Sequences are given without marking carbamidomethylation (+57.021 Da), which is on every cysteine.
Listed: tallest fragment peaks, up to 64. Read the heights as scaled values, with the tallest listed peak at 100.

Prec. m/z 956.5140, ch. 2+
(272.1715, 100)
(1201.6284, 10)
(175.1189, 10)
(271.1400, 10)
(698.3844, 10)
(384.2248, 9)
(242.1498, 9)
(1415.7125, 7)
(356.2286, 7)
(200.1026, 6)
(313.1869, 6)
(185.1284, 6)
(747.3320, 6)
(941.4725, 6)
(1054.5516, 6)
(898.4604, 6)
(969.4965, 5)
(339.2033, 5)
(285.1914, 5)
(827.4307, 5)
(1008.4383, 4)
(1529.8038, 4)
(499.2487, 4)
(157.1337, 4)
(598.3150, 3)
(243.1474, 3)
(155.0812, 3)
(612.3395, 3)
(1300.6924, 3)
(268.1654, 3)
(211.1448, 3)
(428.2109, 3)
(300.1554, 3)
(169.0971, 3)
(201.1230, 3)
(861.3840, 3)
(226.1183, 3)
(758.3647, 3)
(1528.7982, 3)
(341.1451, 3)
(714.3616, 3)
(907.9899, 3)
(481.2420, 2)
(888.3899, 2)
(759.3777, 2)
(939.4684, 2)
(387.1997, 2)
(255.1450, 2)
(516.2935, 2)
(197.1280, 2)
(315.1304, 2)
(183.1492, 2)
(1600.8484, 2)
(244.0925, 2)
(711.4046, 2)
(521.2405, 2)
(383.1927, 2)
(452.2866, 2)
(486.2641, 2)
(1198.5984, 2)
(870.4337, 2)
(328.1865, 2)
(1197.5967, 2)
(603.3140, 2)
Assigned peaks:
| m/z | ion |
|---|---|
| 272.1715 | y2 |
| 1201.6284 | y10 |
| 175.1189 | y1 |
| 271.1400 | int AGAA |
| 698.3844 | y6 |
| 384.2248 | b5 |
| 242.1498 | b3 |
| 1415.7125 | y12 |
| 356.2286 | a5 |
| 200.1026 | int AGA |
| 313.1869 | b4 |
| 185.1284 | b2 |
| 941.4725 | y8 |
| 1054.5516 | y9 |
| 285.1914 | a4 |
| 827.4307 | y7 |
| 1529.8038 | y13 13C |
| 157.1337 | a2 |
| 612.3395 | b7 |
| 1300.6924 | y11 |
| 300.1554 | int ALD |
| 1528.7982 | y13 |
| 341.1451 | int NEP |
| 387.1997 | y3 |
| 255.1450 | y2-NH3 |
| 244.0925 | int NE |
| 711.4046 | b8 |
| 328.1865 | int LDV |
Putative IDs:
1. IAGAALDVFLNEPTIDPR - 99%
PTMs: none; Molecular formula: C86H138N22O27; Mass error: +1.7 ppm; Explained intensity: 70%; Bond coverage: 14 of 17; Organism: Ruegeria pomeroyi; Neutral mass: 1911.013 Da; Order taken from the database: I1-A2, P13-I15
Probable co-eluting peptide: VREVLGEDAPMNSMDLVFNPENMEK, charge 3, m/z 955.45; its peaks: y4 521.2405, y6 747.3320, y7 861.3840, b8 898.4604, b9 969.4965, b11 1197.5967

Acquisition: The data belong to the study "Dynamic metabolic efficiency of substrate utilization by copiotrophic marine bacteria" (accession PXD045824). Species in the dataset: Alteromonas macleodii and Ruegeria pomeroyi DSS-3. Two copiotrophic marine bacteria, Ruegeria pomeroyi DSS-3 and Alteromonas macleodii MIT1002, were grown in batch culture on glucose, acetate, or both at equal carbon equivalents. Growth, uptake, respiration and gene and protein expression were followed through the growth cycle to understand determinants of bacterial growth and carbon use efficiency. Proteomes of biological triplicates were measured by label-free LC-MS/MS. Recorded for this sample: strain: DSS-3; material: cells; medium: glucose + acetate. The protein sample was treated with trypsin for digestion. Acquisition instrument: Orbitrap Fusion.